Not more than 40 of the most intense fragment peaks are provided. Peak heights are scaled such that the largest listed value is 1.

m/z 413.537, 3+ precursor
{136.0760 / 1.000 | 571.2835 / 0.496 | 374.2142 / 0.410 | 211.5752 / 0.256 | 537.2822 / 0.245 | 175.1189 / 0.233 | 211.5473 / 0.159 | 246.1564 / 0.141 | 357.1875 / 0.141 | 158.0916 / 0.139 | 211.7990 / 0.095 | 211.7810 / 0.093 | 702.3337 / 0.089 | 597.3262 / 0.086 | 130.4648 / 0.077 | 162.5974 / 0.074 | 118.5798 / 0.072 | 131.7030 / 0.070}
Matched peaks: 136.0760 [immonium Y] | 158.0916 [y1-NH3] | 175.1189 [y1] | 246.1564 [y2] | 357.1875 [y3-NH3] | 374.2142 [y3] | 537.2822 [y4] | 571.2835 [b5]
Suggested sequence: ERLGDMYQAR - 99%
PTMs: none | Formula: C51H83N17O17S | Monoisotopic mass: 1237.5874 Da | Cleavages seen: 5 of 9 | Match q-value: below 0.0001 | Order taken from the database: E1-D5

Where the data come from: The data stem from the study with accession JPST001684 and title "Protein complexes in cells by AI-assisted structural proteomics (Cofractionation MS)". The sample under study is from Bacillus subtilis subsp. subtilis str. 168. The sample: strain: 168. Protein digestion was performed with trypsin. Recorded on Q Exactive.